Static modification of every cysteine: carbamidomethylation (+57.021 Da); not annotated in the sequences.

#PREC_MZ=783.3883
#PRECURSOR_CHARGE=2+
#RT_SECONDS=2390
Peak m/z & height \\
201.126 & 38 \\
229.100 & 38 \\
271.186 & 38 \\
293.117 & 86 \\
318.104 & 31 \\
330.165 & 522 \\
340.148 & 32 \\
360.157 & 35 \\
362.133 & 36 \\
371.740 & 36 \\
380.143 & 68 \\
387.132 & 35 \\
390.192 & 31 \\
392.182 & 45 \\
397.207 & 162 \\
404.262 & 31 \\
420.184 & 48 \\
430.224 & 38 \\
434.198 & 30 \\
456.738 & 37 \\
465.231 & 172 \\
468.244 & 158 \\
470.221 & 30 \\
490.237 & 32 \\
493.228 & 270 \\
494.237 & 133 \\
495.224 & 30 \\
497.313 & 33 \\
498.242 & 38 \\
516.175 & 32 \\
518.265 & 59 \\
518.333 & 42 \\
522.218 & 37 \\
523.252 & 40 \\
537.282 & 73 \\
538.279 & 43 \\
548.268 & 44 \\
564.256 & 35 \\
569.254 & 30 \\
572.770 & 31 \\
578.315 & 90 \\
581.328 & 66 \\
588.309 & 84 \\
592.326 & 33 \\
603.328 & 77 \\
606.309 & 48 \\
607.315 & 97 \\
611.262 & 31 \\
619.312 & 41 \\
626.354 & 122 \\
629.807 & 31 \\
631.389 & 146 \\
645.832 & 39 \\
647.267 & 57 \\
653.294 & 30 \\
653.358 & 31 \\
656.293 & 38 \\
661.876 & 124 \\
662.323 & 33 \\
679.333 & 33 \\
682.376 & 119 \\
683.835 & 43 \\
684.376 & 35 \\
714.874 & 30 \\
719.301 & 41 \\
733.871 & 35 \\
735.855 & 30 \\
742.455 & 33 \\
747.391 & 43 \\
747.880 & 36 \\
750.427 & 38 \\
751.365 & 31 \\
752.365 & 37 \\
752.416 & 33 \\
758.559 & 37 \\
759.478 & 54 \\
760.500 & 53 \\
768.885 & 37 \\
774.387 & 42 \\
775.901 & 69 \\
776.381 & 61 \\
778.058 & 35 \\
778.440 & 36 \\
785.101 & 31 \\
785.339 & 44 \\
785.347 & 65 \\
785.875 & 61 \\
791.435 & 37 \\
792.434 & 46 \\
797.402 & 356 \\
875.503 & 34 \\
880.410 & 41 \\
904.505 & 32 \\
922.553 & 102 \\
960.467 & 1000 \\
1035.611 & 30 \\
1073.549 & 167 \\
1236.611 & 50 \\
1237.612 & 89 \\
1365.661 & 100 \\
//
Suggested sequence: TVEYIYDTIASYK (99%)
Calculated mass: 1564.7661 Da; Matched intensity: 49%; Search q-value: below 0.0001
Fragment ions: 330.165 is b3 | 362.133 is internal YDT-18 | 380.143 is internal YDT | 392.182 is internal VEY | 397.207 is y3 | 465.231 is a4 | 468.244 is y4 | 493.228 is b4 | 537.282 is y9^2 | 578.315 is a5 | 581.328 is y5 | 606.309 is b5 | 682.376 is y6 | 751.365 is b6-18 | 774.387 is parent-18^2 | 797.402 is y7 | 960.467 is y8 | 1073.549 is y9 | 1236.611 is y10 | 1365.661 is y11

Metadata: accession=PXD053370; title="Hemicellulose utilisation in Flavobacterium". Material from Flavobacterium sp. F52 was analysed. Experimental condition: strain: DSM2064 (UW101); material: whole cells; medium: minimal A medium with xyloglucan. Protein cleavage by trypsin. Acquisition instrument: Orbitrap Fusion.